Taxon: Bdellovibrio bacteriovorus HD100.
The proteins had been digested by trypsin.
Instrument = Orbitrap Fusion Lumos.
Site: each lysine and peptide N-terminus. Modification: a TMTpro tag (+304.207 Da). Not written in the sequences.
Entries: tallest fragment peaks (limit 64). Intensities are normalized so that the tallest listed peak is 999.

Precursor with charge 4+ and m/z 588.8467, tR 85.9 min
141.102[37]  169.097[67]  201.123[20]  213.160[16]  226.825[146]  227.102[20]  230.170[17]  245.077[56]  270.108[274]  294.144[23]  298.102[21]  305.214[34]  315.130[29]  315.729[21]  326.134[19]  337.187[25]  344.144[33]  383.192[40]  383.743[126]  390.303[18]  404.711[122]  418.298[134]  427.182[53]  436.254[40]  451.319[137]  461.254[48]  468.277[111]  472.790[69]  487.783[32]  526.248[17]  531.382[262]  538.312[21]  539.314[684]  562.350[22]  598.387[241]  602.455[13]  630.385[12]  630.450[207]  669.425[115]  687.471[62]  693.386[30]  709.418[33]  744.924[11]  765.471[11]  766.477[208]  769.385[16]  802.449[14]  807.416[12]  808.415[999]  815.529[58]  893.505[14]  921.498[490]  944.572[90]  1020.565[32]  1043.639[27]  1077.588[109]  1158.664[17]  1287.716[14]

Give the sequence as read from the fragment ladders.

For the precursor at m/z 588.8467 in charge state 4+, the neutral mass is 2351.358 Da.

The y ladder begins at 19.018 (water plus a proton) and is read from the C-terminus:
y1 451.319: +432.301 = K(+304.21)
y2 598.387: +147.068 = F
y3 669.425: +71.038 = A
y4 766.477: +97.052 = P
Difference between MH+ and the last y ion: 1585.89 = residues not identified by this step

The b ladder begins at 1.007 (a proton) and is read from the N-terminus:
b1 418.298: +417.291 = L/I with the terminal +304.21
b2 531.382: +113.084 = L/I
b3 630.450: +99.068 = V
b4 687.471: +57.021 = G
b5 815.529: +128.058 = Q
b6 944.572: +129.043 = E
b7 1043.639: +99.067 = V
b8 1158.664: +115.025 = D
b9 1287.716: +129.052 = E

The complement of y 766.477 lies 299.18 from b 1287.716: a gap that fits L/I + W (order open)

The steps fix LLVGQEVDE(299.18 Da)PAFK, where a mass stands for residues that they leave open. Any L could be I.

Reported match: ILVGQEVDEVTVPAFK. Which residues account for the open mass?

299.18: VTV, 299.185 by calculation
The peptide's calculated mass is 2351.360 Da.

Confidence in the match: 99%
Marked peaks: y1 = 451.319, y2 = 598.387, y3 = 669.425, y4 = 766.477, y4++ = 383.743, b1 = 418.298, b2 = 531.382, b3 = 630.450, b4 = 687.471, b5 = 815.529, b6 = 944.572, b7 = 1043.639, b8 = 1158.664, b9 = 1287.716, a1 = 390.303, a3 = 602.455, internal GQE = 315.130, internal EVD-H2O = 326.134, internal EVD = 344.144, tag ion = 305.214